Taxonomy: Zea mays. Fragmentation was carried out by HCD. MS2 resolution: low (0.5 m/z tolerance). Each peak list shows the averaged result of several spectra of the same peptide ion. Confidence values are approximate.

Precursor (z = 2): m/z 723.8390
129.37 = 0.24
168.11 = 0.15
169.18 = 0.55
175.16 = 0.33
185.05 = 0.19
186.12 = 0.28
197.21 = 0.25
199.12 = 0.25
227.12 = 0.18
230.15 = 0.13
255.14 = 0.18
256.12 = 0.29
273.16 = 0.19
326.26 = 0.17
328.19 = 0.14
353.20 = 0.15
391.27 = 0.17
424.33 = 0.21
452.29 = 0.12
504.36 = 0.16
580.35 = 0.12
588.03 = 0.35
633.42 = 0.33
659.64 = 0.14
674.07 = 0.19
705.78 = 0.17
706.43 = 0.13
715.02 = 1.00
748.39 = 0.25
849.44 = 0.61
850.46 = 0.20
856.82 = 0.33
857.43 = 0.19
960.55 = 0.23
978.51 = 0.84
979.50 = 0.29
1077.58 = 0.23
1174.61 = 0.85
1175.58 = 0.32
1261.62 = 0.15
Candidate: QGSPVETDEITDR - 99%
Mods: none
Calculated mass: 1445.6634 Da
Bonds covered: 10 of 12
Fragment assignments:
mz,ion
168.11,b2-H2O
169.18,b2-NH3
175.16,y1
186.12,b2
255.14,b3-H2O
256.12,b3-NH3
273.16,b3
353.20,b4-NH3
391.27,y3
452.29,b5-NH3
504.36,y4
580.35,b6-H2O
588.03,y10 2+
633.42,y5
715.02,parent-H2O 2+
748.39,y6
849.44,y7
850.46,y7 isotope
960.55,y8-H2O
978.51,y8
979.50,y8 isotope
1077.58,y9
1174.61,y10
1175.58,y10 isotope
1261.62,y11